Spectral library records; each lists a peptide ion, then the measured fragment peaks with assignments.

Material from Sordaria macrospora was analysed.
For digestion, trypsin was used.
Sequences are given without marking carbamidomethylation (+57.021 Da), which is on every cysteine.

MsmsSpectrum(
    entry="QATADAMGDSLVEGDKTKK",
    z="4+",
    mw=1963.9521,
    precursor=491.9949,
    ms2=[
    (147.113, 15, "y1"),
    (155.082, 6, "internal AT-H2O"),
    (173.055, 8, "internal GD"),
    (173.092, 6, "internal AT"),
    (173.128, 18, "internal SL-CO"),
    (185.165, 7),
    (200.102, 9, "b2"),
    (201.123, 19, "internal SL"),
    (226.118, 6),
    (229.118, 5, "internal VE"),
    (242.077, 8, "internal GDS-H2O"),
    (260.087, 24, "internal GDS"),
    (275.206, 6, "y2"),
    (283.139, 8, "b3-H2O"),
    (284.122, 8, "b3-NH3"),
    (288.118, 12, "internal TAD"),
    (298.141, 9),
    (301.150, 6, "b3"),
    (309.155, 8),
    (327.166, 25, "internal DKT-H2O"),
    (337.150, 8),
    (341.144, 6),
    (345.177, 9, "internal DKT"),
    (354.175, 7, "b4-H2O"),
    (355.160, 29, "b4-NH3"),
    (359.155, 11, "internal ATAD"),
    (373.171, 13, "internal GDSL"),
    (376.255, 7, "y3"),
    (386.168, 6),
    (412.181, 9),
    (430.192, 10, "internal EGDK"),
    (444.249, 7, "y8-NH3 2+"),
    (451.192, 5),
    (452.177, 12),
    (469.203, 33, "b5-H2O"),
    (470.190, 19, "b5-NH3"),
    (487.214, 21, "b5"),
    (495.220, 5),
    (504.350, 17, "y4"),
    (513.234, 8),
    (523.213, 7),
    (530.294, 5),
    (540.241, 52, "b6-H2O"),
    (541.236, 11),
    (558.251, 44, "b6"),
    (630.329, 5, "y12-NH3 2+"),
    (639.342, 19),
    (641.325, 5),
    (659.327, 7),
    (676.399, 44, "y6"),
    (758.405, 8),
    (787.432, 25, "y7-H2O"),
    (805.443, 85, "y7"),
    (886.494, 7, "y8-H2O"),
    (904.510, 95, "y8"),
    (1002.468, 5),
    (1017.581, 20),
    (1086.612, 6, "y10-H2O"),
    (1104.608, 42),
    (1130.561, 6),
    (1219.653, 16, "y11"),
    (1258.647, 23),
    (1276.673, 100, "y12"),
    (1407.720, 16, "y13")
]
)
How sure: 99%

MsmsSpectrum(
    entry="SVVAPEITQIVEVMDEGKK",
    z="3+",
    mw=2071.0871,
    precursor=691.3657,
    ms2=[
    (143.115, 5),
    (147.113, 6, "y1"),
    (159.113, 100, "a2"),
    (171.113, 7, "internal VA"),
    (186.123, 3, "internal GK"),
    (187.108, 77, "b2"),
    (199.107, 11, "internal PE-CO"),
    (213.086, 11),
    (215.138, 3, "internal IT"),
    (227.103, 35, "internal PE"),
    (241.154, 9),
    (286.176, 44, "b3"),
    (298.141, 9, "internal APE"),
    (314.133, 3),
    (332.228, 8, "y3"),
    (340.187, 22, "internal PEI"),
    (342.130, 15),
    (343.200, 4, "internal ITQ"),
    (357.214, 6, "b4"),
    (369.178, 3),
    (401.202, 3),
    (411.220, 3, "internal APEI"),
    (423.223, 6),
    (441.233, 7, "internal PEIT"),
    (455.215, 3),
    (458.299, 26),
    (459.220, 5, "y8-H2O 2+"),
    (461.272, 15, "y4"),
    (534.253, 3),
    (569.293, 19, "internal PEITQ"),
    (572.966, 6),
    (576.297, 7, "y5"),
    (583.282, 4),
    (614.321, 5),
    (662.388, 29),
    (682.379, 22, "internal PEITQI"),
    (707.338, 18, "y6"),
    (711.318, 5),
    (729.339, 8),
    (745.895, 7),
    (753.416, 3),
    (773.424, 16),
    (781.443, 4),
    (790.447, 17),
    (806.407, 21, "y7"),
    (811.392, 5),
    (858.454, 13, "y15 2+"),
    (858.948, 49),
    (894.468, 13),
    (903.529, 3),
    (917.426, 3),
    (935.450, 34, "y8"),
    (1034.522, 62, "y9"),
    (1147.604, 42, "y10"),
    (1244.638, 7),
    (1245.658, 13),
    (1259.646, 4),
    (1275.645, 16),
    (1376.709, 39, "y12"),
    (1489.766, 8),
    (1490.802, 12),
    (1619.813, 3),
    (1697.867, 7, "y15-H2O"),
    (1716.837, 3)
]
)
How sure: 90%

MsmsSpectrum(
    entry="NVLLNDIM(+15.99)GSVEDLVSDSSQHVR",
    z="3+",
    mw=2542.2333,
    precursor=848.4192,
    ms2=[
    (175.115, 10),
    (186.124, 88, "a2"),
    (199.181, 8, "internal LL-CO"),
    (205.064, 4, "internal M(+15.99)G"),
    (214.118, 77, "b2"),
    (227.175, 7, "internal LL"),
    (228.134, 2, "internal LN"),
    (229.117, 2, "internal DI"),
    (230.077, 5, "internal ND"),
    (274.186, 9, "y2"),
    (282.181, 2),
    (299.207, 6, "a3"),
    (309.191, 4, "b3-H2O"),
    (315.091, 2),
    (327.202, 60, "b3"),
    (343.161, 17, "internal LND"),
    (411.247, 12, "y3"),
    (440.286, 5, "b4"),
    (456.245, 12, "internal LLND"),
    (490.192, 7, "internal NDIM(+15.99)"),
    (539.302, 2, "y4"),
    (603.277, 2),
    (626.333, 7, "y5"),
    (635.232, 6),
    (713.368, 37, "y6"),
    (718.852, 5),
    (748.307, 3),
    (808.380, 4),
    (828.394, 22, "y7"),
    (881.909, 6),
    (897.419, 4, "y8-H2O"),
    (898.396, 2, "y8-NH3"),
    (915.427, 100, "y8"),
    (963.957, 2),
    (995.453, 2, "y18 2+"),
    (995.948, 6),
    (1014.496, 40, "y9"),
    (1020.969, 5),
    (1043.976, 2, "y19-NH3 2+"),
    (1044.449, 2),
    (1052.464, 5),
    (1052.989, 14),
    (1077.517, 2),
    (1090.464, 3),
    (1109.534, 14),
    (1127.583, 29, "y10"),
    (1134.056, 5),
    (1166.064, 9),
    (1203.559, 2),
    (1204.539, 2),
    (1242.602, 31, "y11"),
    (1354.622, 2, "y12-NH3"),
    (1371.648, 40, "y12"),
    (1470.717, 17, "y13"),
    (1557.695, 4),
    (1558.720, 6),
    (1614.750, 11),
    (1614.774, 29, "y15"),
    (1697.821, 3, "b16-H2O"),
    (1698.772, 7),
    (1761.768, 3),
    (1761.807, 22, "y16"),
    (1874.874, 14, "y17"),
    (2313.061, 4)
]
)
How sure: 99%

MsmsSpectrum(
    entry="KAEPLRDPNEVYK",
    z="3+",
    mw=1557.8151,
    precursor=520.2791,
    ms2=[
    (129.102, 100, "y1-H2O"),
    (130.086, 38, "y1-NH3"),
    (136.076, 57, "imm Y"),
    (147.113, 51, "y1"),
    (155.118, 13),
    (173.092, 6, "internal AE-CO"),
    (182.129, 2, "b2-H2O"),
    (183.113, 16, "b2-NH3"),
    (200.139, 5, "b2"),
    (201.086, 7, "internal AE"),
    (212.103, 2, "internal PN"),
    (292.165, 12, "y2-H2O"),
    (293.148, 2, "y2-NH3"),
    (310.176, 64, "y2"),
    (312.154, 12, "b3-NH3"),
    (329.182, 8, "b3"),
    (341.145, 9, "internal PNE"),
    (397.210, 4, "b7-NH3 2+"),
    (405.725, 3, "b7 2+"),
    (409.245, 9, "y3"),
    (411.710, 6),
    (440.211, 8, "internal PNEV"),
    (482.273, 11, "internal PLRD"),
    (511.271, 3, "b9 2+"),
    (561.801, 5),
    (567.279, 13, "b10-NH3 2+"),
    (575.796, 20, "b10 2+"),
    (593.301, 3),
    (602.827, 2),
    (611.325, 12),
    (616.817, 5, "b11-NH3 2+"),
    (671.340, 4, "y11-H2O 2+"),
    (682.353, 28),
    (693.367, 3, "internal PLRDPN"),
    (715.867, 57, "y12 2+"),
    (749.382, 43, "y6"),
    (794.409, 6),
    (810.443, 7, "b7"),
    (822.407, 26),
    (864.403, 2, "y7"),
    (893.456, 8),
    (921.469, 20),
    (933.441, 5),
    (951.457, 12),
    (994.487, 5),
    (1004.493, 3),
    (1022.486, 32),
    (1032.496, 4),
    (1050.517, 10),
    (1056.540, 3),
    (1084.540, 8),
    (1093.552, 3),
    (1121.558, 30),
    (1133.555, 14, "b10-NH3"),
    (1150.572, 10, "b10"),
    (1213.573, 2),
    (1230.634, 58, "y10"),
    (1232.602, 2),
    (1249.646, 18, "b11"),
    (1256.609, 4),
    (1284.622, 9),
    (1359.687, 31, "y11"),
    (1412.704, 4, "b12"),
    (1541.793, 21)
]
)
How sure: 99%